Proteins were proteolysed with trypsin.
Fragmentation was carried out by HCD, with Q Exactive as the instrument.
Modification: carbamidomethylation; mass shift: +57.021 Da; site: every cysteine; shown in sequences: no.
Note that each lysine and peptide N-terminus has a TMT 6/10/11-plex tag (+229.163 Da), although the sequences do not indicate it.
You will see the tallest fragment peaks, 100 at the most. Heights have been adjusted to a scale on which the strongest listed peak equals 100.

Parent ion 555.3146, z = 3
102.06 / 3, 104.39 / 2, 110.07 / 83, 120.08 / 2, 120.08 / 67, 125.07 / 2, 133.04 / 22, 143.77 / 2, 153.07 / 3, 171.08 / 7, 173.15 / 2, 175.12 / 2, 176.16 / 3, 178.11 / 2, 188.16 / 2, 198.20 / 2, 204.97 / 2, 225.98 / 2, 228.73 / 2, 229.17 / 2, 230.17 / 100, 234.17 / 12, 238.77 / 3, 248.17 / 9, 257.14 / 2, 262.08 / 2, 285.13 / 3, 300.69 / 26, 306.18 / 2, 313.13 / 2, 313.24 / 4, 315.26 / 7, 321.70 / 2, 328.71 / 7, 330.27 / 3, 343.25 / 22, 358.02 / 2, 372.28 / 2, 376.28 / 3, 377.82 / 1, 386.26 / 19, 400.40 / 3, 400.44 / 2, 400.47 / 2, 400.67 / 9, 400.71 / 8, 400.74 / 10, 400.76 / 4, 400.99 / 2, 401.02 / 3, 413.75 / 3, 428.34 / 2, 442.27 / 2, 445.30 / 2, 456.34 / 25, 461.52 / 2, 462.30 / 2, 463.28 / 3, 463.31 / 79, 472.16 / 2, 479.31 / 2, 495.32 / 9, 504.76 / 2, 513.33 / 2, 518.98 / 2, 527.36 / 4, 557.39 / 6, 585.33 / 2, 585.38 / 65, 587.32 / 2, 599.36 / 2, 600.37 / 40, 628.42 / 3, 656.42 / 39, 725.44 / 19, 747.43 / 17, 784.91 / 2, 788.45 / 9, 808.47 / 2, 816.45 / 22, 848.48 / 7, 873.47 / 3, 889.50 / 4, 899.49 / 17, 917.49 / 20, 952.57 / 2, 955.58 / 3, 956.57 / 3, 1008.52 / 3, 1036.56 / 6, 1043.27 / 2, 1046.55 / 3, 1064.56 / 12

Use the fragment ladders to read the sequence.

With m/z 555.3146 and charge 3+, the precursor has a neutral mass of 1662.922 Da.

y ions, from the C-terminus, starting at water plus a proton (19.018):
y2 463.31: +444.29 = a gap consistent with K(+229.16) + S
y3 600.37: +137.06 = H
y4 747.43: +147.06 = F
y5 848.48: +101.05 = T
y6 1008.52: +160.04 = C(+57.02)
Gap from the last y ion to MH+: 655.41 = a gap of unknown composition

The b-ion series, read from the N-terminus, with a start of 1.007 (one proton):
b1 343.25: +342.24 = L/I with the terminal +229.16
b2 456.34: +113.09 = L/I
b3 585.38: +129.04 = E
b4 656.42: +71.04 = A
b5 816.45: +160.03 = C(+57.02)
b6 917.49: +101.04 = T
b7 1064.56: +147.07 = F
From: last b ion; to: whole peptide (MH+ - H2O); difference: 581.36 = a gap of unknown composition

These singly charged ions give only part of the sequence: LLEACTFH[444.29]. L stands for leucine or isoleucine, which have the same mass.

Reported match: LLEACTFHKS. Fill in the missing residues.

The gap of 444.29 is K(+229.16)S, calculated 444.290.
Whole peptide: calculated 1662.917 Da, measured 1662.922.

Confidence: high
Ion assignments:
230.17 tag ion
110.07 immonium H
463.31 y_2
120.08 immonium F
585.38 b_3
600.37 y_3
656.42 b_4
300.69 y_3++
456.34 b_2
133.04 immonium C(cam)
816.45 b_5
343.25 b_1
917.49 b_6
747.43 y_4
899.49 b_6-H2O
1064.56 b_7
788.45 a_5
495.32 int HK
848.48 y_5
315.26 a_1
557.39 a_3
889.50 a_6
1008.52 y_6
1046.55 b_7-H2O
285.13 int FH
628.42 a_4
102.06 immonium E
257.14 int FH-CO
445.30 y_2-H2O
262.08 int CT
504.76 y_6++
428.34 a_2